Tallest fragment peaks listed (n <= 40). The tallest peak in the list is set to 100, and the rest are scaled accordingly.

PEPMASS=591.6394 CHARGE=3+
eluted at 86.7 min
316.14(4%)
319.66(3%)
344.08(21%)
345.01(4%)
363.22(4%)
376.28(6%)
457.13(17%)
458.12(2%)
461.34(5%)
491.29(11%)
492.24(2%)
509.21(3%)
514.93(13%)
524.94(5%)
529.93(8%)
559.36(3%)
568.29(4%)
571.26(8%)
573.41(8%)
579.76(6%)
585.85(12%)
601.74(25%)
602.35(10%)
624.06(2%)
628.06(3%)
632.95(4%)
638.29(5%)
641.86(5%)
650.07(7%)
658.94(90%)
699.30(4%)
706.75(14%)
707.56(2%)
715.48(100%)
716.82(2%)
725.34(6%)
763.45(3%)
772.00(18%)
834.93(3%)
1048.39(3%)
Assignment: DDILNGSHPVSFDK(tmt)
Match confidence: 99%
Not ruled out: nothing close
Modified residues: a TMT 6/10/11-plex tag on K14 | Calculated mass: 1771.8944 Da | Error: +1.1 ppm | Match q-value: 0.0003 | Protein match: Talin-1 (TLN1, Q9Y490) | Order taken from the database: P9-V10
Marked peaks: y11^2+ at 715.48 | y10^2+ at 658.94 | y9^2+ at 601.74 | b3 at 344.08 | y12^2+ at 772.00 | b4 at 457.13 | y11-NH3^2+ or y11-H2O^2+ at 706.75 | y12^3+ at 514.93 | p-H2O^3+ at 585.85 | y2 at 491.29 | y8^2+ at 573.41 | b5 at 571.26 | y7^2+ at 529.93 | y1 at 376.28 | y4 at 725.34 | y6^2+ at 461.34 | b10^2+ at 524.94 | y3 at 638.29 | b12^2+ at 641.86 | a3 at 316.14 | y4^2+ at 363.22 | b11^2+ at 568.29 | b13^2+ at 699.30 | b10 at 1048.39 | y3^2+ at 319.66 | y2 13C at 492.24 | b4 13C at 458.12

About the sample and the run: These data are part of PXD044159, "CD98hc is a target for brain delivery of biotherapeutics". Sample origin: Homo sapiens. Enzymatic digestion was performed using trypsin. The measurements used Orbitrap Fusion as the mass spectrometer and CID for fragmentation. Fragments were measured at unit resolution, so match them within 0.5 m/z.